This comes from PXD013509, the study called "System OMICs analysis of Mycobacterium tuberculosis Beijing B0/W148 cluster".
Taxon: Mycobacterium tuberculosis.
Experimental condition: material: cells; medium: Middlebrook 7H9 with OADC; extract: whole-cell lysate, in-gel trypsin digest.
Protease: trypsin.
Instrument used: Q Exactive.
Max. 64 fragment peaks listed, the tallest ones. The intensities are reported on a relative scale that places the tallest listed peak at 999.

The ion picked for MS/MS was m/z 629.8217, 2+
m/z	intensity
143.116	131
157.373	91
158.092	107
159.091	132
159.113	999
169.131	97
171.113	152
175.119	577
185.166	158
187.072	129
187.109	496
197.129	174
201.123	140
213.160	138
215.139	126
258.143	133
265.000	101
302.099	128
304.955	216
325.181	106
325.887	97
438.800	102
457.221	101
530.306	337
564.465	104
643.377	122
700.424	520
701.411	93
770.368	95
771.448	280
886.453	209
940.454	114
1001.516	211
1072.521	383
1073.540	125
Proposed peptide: SVADDAGLAANVR
Certainty: 99%
Elemental formula: C51H87N17O20
Mass error: -2.0 ppm
Backbone bonds with an ion: 7 of 12
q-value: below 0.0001
Neutral mass: 1257.629 Da
Assigned peaks: int(VA-28) at 143.116, y1-17 at 158.092, a2 at 159.113, int(VA) at 171.113, y1 at 175.119, int(AD) at 187.072, b2 at 187.109, b3 at 258.143, int(ADD) at 302.099, y5 at 530.306, y6 at 643.377, y7 at 700.424, y8 at 771.448, y10 at 1001.516, y11 at 1072.521